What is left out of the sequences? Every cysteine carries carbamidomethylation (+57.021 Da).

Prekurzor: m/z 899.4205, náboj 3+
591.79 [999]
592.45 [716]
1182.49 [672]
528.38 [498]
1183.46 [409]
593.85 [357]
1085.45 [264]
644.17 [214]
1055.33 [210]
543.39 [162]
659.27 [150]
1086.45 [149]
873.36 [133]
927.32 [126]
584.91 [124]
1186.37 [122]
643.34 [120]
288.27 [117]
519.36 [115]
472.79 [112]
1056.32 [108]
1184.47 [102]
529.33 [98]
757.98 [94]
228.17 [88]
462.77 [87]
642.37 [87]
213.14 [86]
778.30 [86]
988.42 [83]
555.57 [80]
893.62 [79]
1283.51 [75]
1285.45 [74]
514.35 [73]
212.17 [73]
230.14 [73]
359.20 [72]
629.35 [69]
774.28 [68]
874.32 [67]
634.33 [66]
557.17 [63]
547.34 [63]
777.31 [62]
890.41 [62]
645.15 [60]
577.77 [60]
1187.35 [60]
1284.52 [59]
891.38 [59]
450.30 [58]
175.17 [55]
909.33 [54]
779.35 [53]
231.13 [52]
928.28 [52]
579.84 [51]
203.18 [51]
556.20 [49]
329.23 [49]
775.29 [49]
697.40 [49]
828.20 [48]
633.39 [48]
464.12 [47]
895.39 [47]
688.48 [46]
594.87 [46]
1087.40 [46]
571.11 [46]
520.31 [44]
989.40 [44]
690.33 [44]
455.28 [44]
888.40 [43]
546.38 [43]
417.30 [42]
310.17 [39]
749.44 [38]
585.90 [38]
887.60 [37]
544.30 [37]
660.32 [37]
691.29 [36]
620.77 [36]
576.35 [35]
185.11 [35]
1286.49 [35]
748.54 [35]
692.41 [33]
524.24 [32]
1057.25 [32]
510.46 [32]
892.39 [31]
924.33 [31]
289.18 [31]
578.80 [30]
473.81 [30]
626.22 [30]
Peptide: MCQHSPSVQMVQTPPDVDLEELR
Reliability: 99%
Theoretical neutral mass: 2695.2404 Da
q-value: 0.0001
Protein match: Histone deacetylase (HDAC3, Q9VNC2)
Taxon: Drosophila melanogaster
Measured neutral mass: 2695.240 Da
Order not fixed by the main ion series: M1-H4, P6-S7, L19-E21
Ion assignments:
| m/z | ion |
|---|---|
| 175.17 | y_1 |
| 288.27 | y_2 |
| 659.27 | y_5 |
| 774.28 | y_6 |
| 873.36 | y_7 |
| 988.42 | y_8 |
| 1085.45 | y_9 |
| 543.39 | y_9++ |
| 1182.49 | y_10 |
| 591.79 | y_10++ |
| 1283.51 | y_11 |
| 642.37 | y_11++ |
| 557.17 | b_4 |
| 644.17 | b_5 |
| 828.20 | b_7 |
| 927.32 | b_8 |
| 1055.33 | b_9 |
| 528.38 | b_9++ |
| 1186.37 | b_10 |
| 593.85 | b_10++ |
| 1285.45 | b_11 |
| 643.34 | b_11++ |
| 757.98 | b_13++ |
| 909.33 | b_8-H2O |
| 645.15 | b_5 M+1 |
| 660.32 | y_5 M+1 |
| 874.32 | y_7 M+1 |
| 928.28 | b_8 M+1 |
| 989.40 | y_8 M+1 |
| 1056.32 | b_9 M+1 |
| 1086.45 | y_9 M+1 |
| 1183.46 | y_10 M+1 |
| 1187.35 | b_10 M+1 |
| 1284.52 | y_11 M+1 |
| 1286.49 | b_11 M+1 |

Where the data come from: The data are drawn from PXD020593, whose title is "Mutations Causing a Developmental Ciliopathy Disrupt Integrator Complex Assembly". The study's record names Drosophila melanogaster and Homo sapiens. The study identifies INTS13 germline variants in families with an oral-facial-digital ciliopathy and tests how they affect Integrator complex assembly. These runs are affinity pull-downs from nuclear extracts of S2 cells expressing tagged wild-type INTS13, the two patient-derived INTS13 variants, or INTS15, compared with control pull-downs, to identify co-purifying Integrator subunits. The sample: strain: S2. The enzyme used for digestion was trypsin. MS used: Orbitrap Fusion. Expect fragment mass errors of up to 0.5 m/z.